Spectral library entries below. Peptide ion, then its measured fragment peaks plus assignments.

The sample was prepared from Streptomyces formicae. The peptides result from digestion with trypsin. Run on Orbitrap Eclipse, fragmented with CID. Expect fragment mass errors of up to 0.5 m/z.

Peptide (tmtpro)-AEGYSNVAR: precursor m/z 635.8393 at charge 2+
376.23	7	b1
477.25	3	a2
489.75	3	?
505.23	10	b2
513.25	3	?
522.14	3	?
562.33	11	b3
563.72	2	?
565.82	5	?
578.59	9	?
579.23	3	?
583.25	5	?
583.69	6	?
584.11	4	?
585.74	3	?
587.70	2	?
592.21	3	?
592.95	3	?
593.79	6	?
595.04	3	?
597.89	3	?
599.81	6	?
600.31	6	?
600.84	6	?
603.62	8	?
604.04	4	?
605.86	8	?
609.18	8	?
609.59	11	?
613.77	6	?
614.94	6	?
615.48	4	?
617.63	21	?
618.16	27	?
620.80	7	?
623.54	4	?
624.13	6	?
626.80	100	precursor-H2O^2+
627.38	15	?
644.78	5	?
653.64	22	?
671.61	8	?
725.28	5	b4
766.21	7	?
766.55	8	?
812.37	3	b5
875.35	2	?
895.47	12	y8
926.41	9	b6
966.44	3	?
1025.49	8	b7
1039.51	4	?
1041.50	7	?
1095.37	2	?
1096.51	16	b8
1109.39	2	?
1110.55	39	?
1111.52	18	?
1112.57	20	?
1113.55	50	?
1114.49	28	?
1115.58	16	?
1116.57	13	?
1141.51	3	?
How sure: 99%

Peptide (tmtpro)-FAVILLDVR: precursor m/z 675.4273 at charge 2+
257.08	3	y2-NH3
273.84	2	?
274.19	45	y2
376.22	1	?
389.14	2	?
418.29	2	?
424.18	1	?
424.73	2	?
449.85	1	?
451.25	6	?
452.25	8	b1
468.81	2	?
469.23	1	?
517.76	1	?
522.32	2	?
523.32	3	b2
531.31	2	?
531.80	7	?
562.31	3	?
566.71	2	?
567.24	7	?
598.30	3	y5-NH3
608.84	7	?
614.16	1	?
615.35	2	?
617.85	2	?
621.15	2	?
622.41	9	b3
626.45	2	?
630.88	2	?
640.25	2	?
644.24	1	?
645.39	2	?
647.36	4	?
648.86	6	?
654.64	2	?
657.31	6	?
658.35	2	?
666.35	8	precursor-H2O^2+
666.91	4	?
728.58	2	?
735.45	9	b4
751.49	2	?
752.48	3	?
753.41	2	?
827.44	2	y7
848.58	7	b5
897.55	1	?
898.60	10	y8
899.55	6	y8 iso1
932.58	2	?
961.57	5	b6
1076.69	100	b7
1077.68	10	b7 iso1
1088.53	2	?
1120.69	3	?
1175.59	3	?
1189.72	15	?
1190.66	5	?
1191.67	4	?
1192.71	16	?
1193.70	10	?
1194.71	12	?
1195.70	10	?
How sure: 99%

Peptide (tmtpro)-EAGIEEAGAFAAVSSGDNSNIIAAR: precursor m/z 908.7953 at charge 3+
317.14	17	y3
430.30	28	y4
431.13	6	y4 iso1
531.25	7	b8^2+
566.83	19	b9^2+
567.43	6	?
640.29	11	y6-NH3 or b10^2+
640.79	11	?
657.37	8	y6
675.83	24	b11^2+
676.50	35	?
711.38	33	b12^2+
711.97	48	?
744.43	6	y7
760.87	36	b13^2+
761.42	50	?
762.01	7	?
795.81	10	?
804.40	19	?
804.92	25	b14^2+
805.50	7	?
838.84	8	b15-H2O^2+
839.42	13	?
840.01	7	?
856.37	18	?
856.94	21	?
858.52	8	y8
860.44	9	?
869.07	9	?
874.15	12	?
888.40	7	?
890.67	7	?
891.10	14	?
891.63	10	?
973.55	9	y9
1004.49	6	b7
1030.48	33	y10
1031.50	23	y10 iso1
1034.44	6	?
1034.99	9	b19^2+
1117.50	18	y11
1118.53	15	y11 iso1
1132.49	8	b9
1133.58	7	b9 iso1
1140.05	8	?
1148.03	36	?
1148.50	100	b21^2+
1148.97	56	?
1187.54	8	y12-NH3
1196.03	9	b22-H2O^2+ or b22-NH3^2+
1204.52	34	?
1205.02	43	b22^2+
1205.56	41	?
1240.07	7	?
1240.60	16	b23^2+
1241.14	12	?
1276.06	19	b24^2+
1276.59	12	?
1280.64	7	?
1303.73	6	y13
1350.62	7	b11
1351.61	9	?
1520.74	17	b13
1521.76	22	?
How sure: 99%

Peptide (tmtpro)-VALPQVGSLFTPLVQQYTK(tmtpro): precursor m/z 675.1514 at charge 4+
323.27	3	?
371.20	3	?
451.31	11	y1
452.37	2	y1 iso1
456.63	5	?
457.14	6	?
485.27	9	?
486.17	5	?
515.28	2	?
519.81	5	?
520.39	6	?
528.87	4	?
529.27	3	?
541.26	2	?
552.38	15	y2
553.36	5	y2 iso1
556.23	2	?
562.20	5	?
567.37	5	?
571.21	3	?
575.25	4	?
576.36	32	b9-H2O^2+
576.90	14	?
577.34	6	?
585.32	12	b9^2+
585.86	3	?
586.28	4	?
588.42	9	b3
602.49	7	?
603.44	5	?
613.24	6	?
615.39	7	?
629.29	6	?
631.29	12	?
639.39	18	?
640.34	10	?
640.87	11	y8^2+
641.36	6	?
647.33	9	?
657.34	100	a4
658.25	7	?
658.80	11	b10^2+
659.71	4	?
661.61	5	?
666.47	23	?
691.31	5	?
691.98	10	?
709.55	9	b11^2+
710.34	10	?
715.45	4	y3
716.33	8	?
749.83	3	?
755.97	6	?
756.48	4	?
764.94	27	y10^2+
765.46	18	?
766.09	6	?
813.52	4	b5
821.41	4	?
854.96	3	?
865.60	5	?
893.52	3	?
894.04	5	?
894.57	2	?
How sure: 99%

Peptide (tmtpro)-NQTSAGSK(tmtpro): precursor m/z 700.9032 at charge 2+
305.14	2	?
419.19	8	b1
451.26	6	y1
454.11	3	?
538.32	4	y2
547.27	6	b2
568.99	4	?
578.60	2	?
586.63	2	?
595.39	14	y3
599.02	2	?
648.23	8	b3
648.69	9	?
659.77	6	?
661.03	6	?
664.80	6	?
665.23	7	?
666.31	10	y4
669.25	14	?
669.96	6	?
670.90	6	?
673.75	12	?
677.99	7	?
678.85	10	?
679.36	6	?
682.94	100	?
684.48	6	?
688.58	6	?
689.10	8	?
691.85	30	precursor-H2O^2+
692.40	31	?
709.94	17	?
718.67	36	?
735.25	3	?
735.59	3	?
736.66	9	?
753.38	7	y5
754.28	3	y5 iso1
806.25	5	b5
806.57	3	?
854.39	7	y6
855.29	2	y6 iso1
863.39	3	b6
950.50	7	b7
968.28	3	?
982.49	9	y7
1096.57	5	?
1168.54	3	?
1171.56	9	?
1222.78	2	?
1225.61	2	?
1226.69	4	?
1227.60	2	?
1239.62	8	?
1240.63	26	?
1241.65	25	?
1242.65	21	?
1243.66	22	?
1244.66	23	?
1245.64	37	?
1246.66	26	?
1247.43	4	?
1274.53	2	?
1378.84	2	?
How sure: 99%

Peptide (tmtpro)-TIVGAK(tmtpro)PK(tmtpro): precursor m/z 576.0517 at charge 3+
230.19	4	?
305.16	6	?
321.26	7	?
388.31	18	?
406.15	10	b1
443.21	4	?
447.28	4	?
451.30	6	y1
474.18	5	?
474.75	25	?
475.30	8	?
487.14	5	?
490.89	15	y3^2+
505.20	17	?
519.28	8	b2
526.35	10	y4^2+
530.77	8	?
531.39	93	?
532.36	8	?
548.39	79	y2
549.34	32	y2 iso1
549.77	20	?
550.13	11	?
554.96	30	y5^2+
555.42	19	?
558.28	54	?
559.27	9	?
561.35	12	?
566.79	22	?
567.33	18	?
569.98	10	?
589.99	86	b6^2+
590.56	12	?
604.44	13	y6^2+
604.97	4	?
618.44	13	b3
660.97	16	y7^2+
661.44	6	?
675.47	6	b4
711.52	7	?
739.94	6	?
746.41	8	b5
747.56	11	?
747.97	5	?
748.38	6	?
748.92	11	?
749.29	11	?
774.47	5	?
776.49	4	?
782.97	31	?
783.50	90	?
784.04	49	?
784.51	35	?
784.99	86	?
785.49	100	?
786.01	88	?
786.55	83	?
787.04	22	?
798.52	8	?
948.49	19	?
949.46	8	?
995.52	4	?
1021.57	4	?
1023.60	5	?
How sure: 99%